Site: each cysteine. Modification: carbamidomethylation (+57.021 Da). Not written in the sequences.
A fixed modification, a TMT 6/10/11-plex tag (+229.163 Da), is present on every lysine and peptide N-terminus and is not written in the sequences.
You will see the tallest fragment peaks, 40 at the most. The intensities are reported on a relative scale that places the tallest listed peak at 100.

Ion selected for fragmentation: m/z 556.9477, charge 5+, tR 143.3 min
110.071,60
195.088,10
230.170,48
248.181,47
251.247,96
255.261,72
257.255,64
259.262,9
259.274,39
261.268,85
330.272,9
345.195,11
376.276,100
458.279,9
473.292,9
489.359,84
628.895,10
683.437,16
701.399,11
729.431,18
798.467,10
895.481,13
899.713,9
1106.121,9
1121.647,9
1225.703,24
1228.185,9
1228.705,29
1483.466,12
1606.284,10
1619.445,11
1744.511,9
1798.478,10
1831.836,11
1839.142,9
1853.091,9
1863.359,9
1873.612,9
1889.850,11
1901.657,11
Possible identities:
* DLKLENLLLDKDGHIK	90%
Modified residues: only the fixed ones
Chemical formula: C115[13C]16H222N26[15N]4O34
Cleavages seen: 7 of 15
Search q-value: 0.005
From protein: RAC serine/threonine-protein kinase (MGAL_10B008663, A0A8B6CMV6)
Position in protein: 260-275
Observed mass: 2779.702 Da
Residues whose order the peaks leave open: K3-L4, E5-K11, G13-H14
Identified fragments: 376.276 y1, 489.359 y2, 683.437 y4, 798.467 y5, 1853.091 y12, 345.195 b1, 458.279 b2, 701.399 int. LDKD, 110.071 imm(H), 230.170 intact tag

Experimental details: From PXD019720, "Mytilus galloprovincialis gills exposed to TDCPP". The sample is from Mytilus galloprovincialis. Experimental condition: run type: fraction series; material: gills; mixed conditions: control, solvent control (acetone) and TDCPP 10 µg/L at 7 and 28 days; extract: high pH reversed-phase peptide fraction; fraction: fraction 6. Digestion was done with trypsin. Instrument | LTQ Orbitrap Elite.